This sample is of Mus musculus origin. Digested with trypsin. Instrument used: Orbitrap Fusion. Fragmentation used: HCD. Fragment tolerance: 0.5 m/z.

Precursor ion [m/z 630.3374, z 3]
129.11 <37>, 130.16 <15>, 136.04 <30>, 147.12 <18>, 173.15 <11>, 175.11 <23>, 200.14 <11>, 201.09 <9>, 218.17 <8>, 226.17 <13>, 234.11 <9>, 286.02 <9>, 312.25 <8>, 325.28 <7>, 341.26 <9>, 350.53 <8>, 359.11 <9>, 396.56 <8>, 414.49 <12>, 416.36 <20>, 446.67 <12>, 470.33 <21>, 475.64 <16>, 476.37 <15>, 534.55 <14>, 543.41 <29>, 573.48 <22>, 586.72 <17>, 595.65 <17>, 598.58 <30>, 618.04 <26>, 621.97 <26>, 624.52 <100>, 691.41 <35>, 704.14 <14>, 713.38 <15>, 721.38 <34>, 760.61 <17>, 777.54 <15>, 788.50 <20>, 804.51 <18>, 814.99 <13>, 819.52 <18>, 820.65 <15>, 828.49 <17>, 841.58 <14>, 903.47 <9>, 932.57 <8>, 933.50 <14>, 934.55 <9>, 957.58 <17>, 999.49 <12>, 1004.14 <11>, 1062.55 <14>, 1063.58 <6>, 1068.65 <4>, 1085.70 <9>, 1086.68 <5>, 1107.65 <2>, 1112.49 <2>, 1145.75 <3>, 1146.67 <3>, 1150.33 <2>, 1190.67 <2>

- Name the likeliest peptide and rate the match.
  KRLAETQEEISAEVSAK
Est. probability: 99%

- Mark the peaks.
  147.12: y1
218.17: y2
691.41: y7
804.51: y8
933.50: y9
1062.55: y10
1190.67: y11
598.58: b5
350.53: b6²⁺
414.49: b7²⁺
1085.70: b9
543.41: b9²⁺
129.11: y1-H2O
1068.65: b9-NH3
534.55: b9-H2O²⁺
200.14: y2-H2O or b3²⁺
624.52: precursor-H2O³⁺
934.55: y9 13C
1063.58: y10 13C
1086.68: b9 13C